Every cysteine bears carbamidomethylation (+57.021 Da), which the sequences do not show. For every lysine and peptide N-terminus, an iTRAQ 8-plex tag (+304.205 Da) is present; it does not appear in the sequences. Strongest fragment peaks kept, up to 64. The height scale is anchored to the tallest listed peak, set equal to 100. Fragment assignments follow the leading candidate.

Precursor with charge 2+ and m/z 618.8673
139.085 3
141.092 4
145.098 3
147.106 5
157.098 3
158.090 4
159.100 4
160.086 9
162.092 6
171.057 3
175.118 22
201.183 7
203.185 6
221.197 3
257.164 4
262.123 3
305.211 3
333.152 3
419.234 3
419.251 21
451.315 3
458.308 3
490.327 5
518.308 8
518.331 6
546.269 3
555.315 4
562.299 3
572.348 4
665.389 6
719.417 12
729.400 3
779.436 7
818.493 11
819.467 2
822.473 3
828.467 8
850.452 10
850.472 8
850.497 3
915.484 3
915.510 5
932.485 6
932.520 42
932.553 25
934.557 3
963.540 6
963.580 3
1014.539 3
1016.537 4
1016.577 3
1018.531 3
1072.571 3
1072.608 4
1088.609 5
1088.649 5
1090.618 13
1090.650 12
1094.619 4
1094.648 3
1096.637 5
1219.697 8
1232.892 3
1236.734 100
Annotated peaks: 175.12 -> y1 +R, 458.31 -> y4 +ALV, 572.35 -> y5 +N, 719.42 -> y6 +F, 818.49 -> y7 +V, 419.25 -> b1 +N, 518.33 -> b2 +V, 665.39 -> b3 +F, 779.44 -> b4 +N, 850.47 -> b5 +A, 963.54 -> b6 +L, 158.09 -> y1-NH3, 257.16 -> y2-NH3, 555.32 -> y5-NH3, 490.33 -> a2, 822.47 -> a5, 1236.73 -> prec, 333.15 -> int(FNA), 305.21 -> tag ion
What it could be:
1) NVFNALVR - 99%
Modified residues: only the fixed ones
Calculated monoisotopic mass: 1235.7293 Da
Share of listed intensity explained: 46%
Protein: Mitochondrial 2-oxoglutarate/malate carrier protein (Slc25a11, Q9CR62)
Residues: 163-170
Measured neutral mass: 1235.720 Da

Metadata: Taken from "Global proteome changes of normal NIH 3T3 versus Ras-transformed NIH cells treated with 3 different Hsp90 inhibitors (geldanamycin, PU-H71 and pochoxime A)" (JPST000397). Source organism: Mus musculus. Recorded for this sample: material: cultured fibroblast cells; time: 24 h treatment; medium: DMEM with 10% fetal bovine serum; mixed in run: normal NIH-3T3 and Ras-transformed NIH-3T3 cells treated with vehicle (DMSO), geldanamycin, PU-H71 or pochoxime A. Digest: trypsin. Acquisition instrument: TripleTOF 5600.